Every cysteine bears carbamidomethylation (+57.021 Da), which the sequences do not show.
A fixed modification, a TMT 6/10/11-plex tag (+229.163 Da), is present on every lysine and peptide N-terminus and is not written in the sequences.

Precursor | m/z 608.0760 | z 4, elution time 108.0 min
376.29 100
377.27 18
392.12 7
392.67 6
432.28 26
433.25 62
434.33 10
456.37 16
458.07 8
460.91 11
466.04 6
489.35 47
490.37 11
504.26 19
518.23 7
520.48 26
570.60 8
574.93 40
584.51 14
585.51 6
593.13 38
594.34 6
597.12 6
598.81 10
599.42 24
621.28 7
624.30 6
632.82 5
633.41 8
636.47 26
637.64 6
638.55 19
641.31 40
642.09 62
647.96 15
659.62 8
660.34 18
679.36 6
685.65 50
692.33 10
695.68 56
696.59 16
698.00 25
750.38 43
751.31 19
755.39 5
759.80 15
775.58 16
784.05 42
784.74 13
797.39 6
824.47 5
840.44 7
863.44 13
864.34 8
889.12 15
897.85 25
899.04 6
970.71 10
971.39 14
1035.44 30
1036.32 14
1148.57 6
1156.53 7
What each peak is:
m/z 376.29: y(1)
m/z 489.35: y(2)
m/z 636.47: y(3)
m/z 456.37: y(5) 2+
m/z 520.48: y(6) 2+
m/z 584.51: y(7) 2+
m/z 641.31: y(8) 2+
m/z 698.00: y(9) 2+
m/z 755.39: y(10) 2+
m/z 784.05: y(11) 2+
m/z 840.44: y(12) 2+
m/z 621.28: b(3)
m/z 750.38: b(4)
m/z 863.44: b(5)
m/z 460.91: b(6) 2+
m/z 1035.44: b(7)
m/z 1148.57: b(8)
m/z 574.93: b(8) 2+
m/z 695.68: b(10) 2+
m/z 759.80: b(11) 2+
m/z 377.27: y(1) isotope
m/z 490.37: y(2) isotope
m/z 637.64: y(3) isotope
m/z 751.31: b(4) isotope
m/z 864.34: b(5) isotope
m/z 1036.32: b(7) isotope
Sequence: LDYELGDLNQQQM[Oxidation]FLK
Certainty: 99%
Monoisotopic mass: 2428.2714 Da
Intensity explained: 52%
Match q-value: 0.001
Protein: ATPase (clpB, B1X5Q5)
Residues whose order the peaks leave open: L1-Y3, Q12-M13

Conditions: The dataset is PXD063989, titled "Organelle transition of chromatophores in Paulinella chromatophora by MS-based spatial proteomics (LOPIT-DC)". Origin (species): Paulinella chromatophora. Conditions of this sample: material: cells; channels: 10 differential centrifugation fractions plus whole cell lysate. enzyme=trypsin. Peptides were fragmented with CID and the spectra were recorded on Orbitrap Fusion Lumos. Fragment tolerance: 0.5 m/z.